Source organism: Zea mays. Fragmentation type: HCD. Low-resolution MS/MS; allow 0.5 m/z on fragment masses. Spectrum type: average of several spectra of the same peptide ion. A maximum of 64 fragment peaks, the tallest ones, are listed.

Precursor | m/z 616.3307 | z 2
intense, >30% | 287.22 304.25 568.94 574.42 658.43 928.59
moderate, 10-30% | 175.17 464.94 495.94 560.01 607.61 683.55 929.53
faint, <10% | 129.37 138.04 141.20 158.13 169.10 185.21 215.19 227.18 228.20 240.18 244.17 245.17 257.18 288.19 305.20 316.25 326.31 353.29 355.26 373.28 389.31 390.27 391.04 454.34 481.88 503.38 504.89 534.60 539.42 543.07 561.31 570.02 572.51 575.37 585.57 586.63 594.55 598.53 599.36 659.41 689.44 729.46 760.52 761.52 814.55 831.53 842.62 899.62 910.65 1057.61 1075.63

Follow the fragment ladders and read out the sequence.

From precursor m/z 616.3307 and charge 2+, the neutral mass comes to 1230.647 Da.

The y series is read from the C-terminus and starts from water plus a proton (19.018):
y1 175.17: +156.15 = R
y 390.27: +215.10 = a gap that fits K/Q + S, or N + T (order open)
y 503.38: +113.11 = L/I
y 574.42: +71.04 = A
y 689.44: +115.02 = D
y 760.52: +71.08 = A
y 831.53: +71.01 = A
y 928.59: +97.06 = P
From the last y ion up to MH+: 303.06 = a gap that fits F + R, or M(+15.99) + R (order open)

b series read N-terminus first; origin at a proton (1.007):
b2 304.25: +303.24 = a gap that fits F + R, or M(+15.99) + R (order open)
b 658.43: +354.18 = a stretch of undetermined residues
b 729.46: +71.03 = A
b 842.62: +113.16 = L/I
b 899.62: +57.00 = G
b 1057.61: +157.99 = a gap that fits A + S, or G + T (order open)
What remains between the final b ion and the whole peptide (MH+, less water)? 156.03 = R

What the steps support is <gap 303.24>PAADALG<gap 157.99>R; they leave the rest open. Read L as L or I.

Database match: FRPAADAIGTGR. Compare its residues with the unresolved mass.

303.24 = FR (calculated 303.170)
157.99 = TG (calculated 158.069)
The peptide's calculated mass is 1230.647 Da.

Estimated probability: 0.99
What each peak is: y10 928.59 | b2-NH3 287.22 | y6 574.42 | b6 658.43 | b2 304.25 | y10 13C 929.53 | y10^2 464.94 | p-H2O^2 607.61 | y1 175.17 | y6 13C 575.37 | b8 842.62 | b6 13C 659.41 | y8 760.52 | y4 390.27 | b7 729.46 | b4-H2O 454.34 | y7 689.44 | y9 831.53 | b9 899.62 | y1-NH3 158.13 | b11 1057.61 | y2-NH3 215.19 | y5 503.38 | y8 13C 761.52 | y10-H2O 910.65 | y3-NH3 316.25